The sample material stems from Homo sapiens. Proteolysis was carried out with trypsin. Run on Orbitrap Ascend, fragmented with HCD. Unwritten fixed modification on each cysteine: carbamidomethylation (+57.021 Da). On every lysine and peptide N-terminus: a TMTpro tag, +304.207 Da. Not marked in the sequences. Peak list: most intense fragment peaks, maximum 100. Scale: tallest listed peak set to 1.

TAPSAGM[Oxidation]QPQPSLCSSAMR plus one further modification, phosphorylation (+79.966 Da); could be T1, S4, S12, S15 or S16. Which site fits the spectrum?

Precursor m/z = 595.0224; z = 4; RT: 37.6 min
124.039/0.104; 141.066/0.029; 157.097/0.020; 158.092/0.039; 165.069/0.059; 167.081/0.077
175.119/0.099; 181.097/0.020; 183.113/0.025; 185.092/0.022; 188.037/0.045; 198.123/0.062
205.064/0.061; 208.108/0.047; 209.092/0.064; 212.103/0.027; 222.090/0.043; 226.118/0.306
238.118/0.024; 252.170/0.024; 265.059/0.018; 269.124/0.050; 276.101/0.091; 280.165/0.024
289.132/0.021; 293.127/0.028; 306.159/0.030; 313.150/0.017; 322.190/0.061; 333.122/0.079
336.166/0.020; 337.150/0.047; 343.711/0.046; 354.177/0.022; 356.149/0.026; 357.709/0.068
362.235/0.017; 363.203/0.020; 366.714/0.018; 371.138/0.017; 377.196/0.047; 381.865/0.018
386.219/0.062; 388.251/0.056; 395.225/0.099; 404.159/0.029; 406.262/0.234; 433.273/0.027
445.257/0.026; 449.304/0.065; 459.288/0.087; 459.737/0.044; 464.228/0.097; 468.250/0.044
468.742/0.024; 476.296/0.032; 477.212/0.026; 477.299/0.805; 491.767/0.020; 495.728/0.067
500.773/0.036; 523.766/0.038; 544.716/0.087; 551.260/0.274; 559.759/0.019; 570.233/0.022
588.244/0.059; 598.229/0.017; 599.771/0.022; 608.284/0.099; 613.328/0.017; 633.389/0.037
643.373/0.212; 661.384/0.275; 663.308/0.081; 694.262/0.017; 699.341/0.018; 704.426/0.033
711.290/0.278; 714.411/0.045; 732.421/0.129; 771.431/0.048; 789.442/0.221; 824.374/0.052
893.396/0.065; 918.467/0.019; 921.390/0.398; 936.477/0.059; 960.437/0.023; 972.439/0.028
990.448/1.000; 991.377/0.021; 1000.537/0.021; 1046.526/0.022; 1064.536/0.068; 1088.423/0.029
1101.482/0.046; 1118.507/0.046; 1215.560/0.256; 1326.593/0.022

TAPSAGM[Oxidation]QPQPS[Phospho]LCSSAMR, with S12 as the site. Ion(s) y5 at 551.260, y6 at 711.290 and y7 at 824.374: match for S12, no match for S15. The ion evidence from y4 at 464.228, y5 at 551.260 and y6 at 711.290 matches a modified S12 and not a modification on S16. Modification at S12 explains b4 at 661.384, b5 at 732.421 and b6 at 789.442; modification at S4 does not.

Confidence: 0.99
Annotated peaks: internal PS-CO 157.097; y1-NH3 158.092; internal PS-H2O 167.081; y1 175.119; internal PS 185.092; internal QP-CO 198.123; internal GM[Oxidation] 205.064; internal QP 226.118; internal PS[Phospho] 265.059; internal M[Oxidation]Q 276.101; y2-NH3 289.132; y2 306.159; internal PSAG 313.150; internal GM[Oxidation]Q 333.122; internal QPQ 354.177; y6++ 356.149; y3 377.196; internal AGM[Oxidation]Q 404.159; b1 406.262; a2 449.304; b2-H2O 459.288; y4 464.228; b2 477.299; y9-H3PO4++ 495.728; y9++ 544.716; y5 551.260; y10-H3PO4++ 559.759; internal PSAGM[Oxidation]Q 588.244; y11-H3PO4++ 608.284; a4 633.389; b4-H2O 643.373; b4 661.384; y6-NH3 694.262; a5 704.426; y6 711.290; b5-H2O 714.411; b5 732.421; b6-H2O 771.431; b6 789.442; y7 824.374; y8-H3PO4 893.396; b7-H2O 918.467; b7 936.477; y9-H3PO4 990.448; y8 991.377; b8-CH4SO 1000.537; b8-H2O 1046.526; b8 1064.536; y9 1088.423; y10-H3PO4 1118.507; y11-H3PO4 1215.560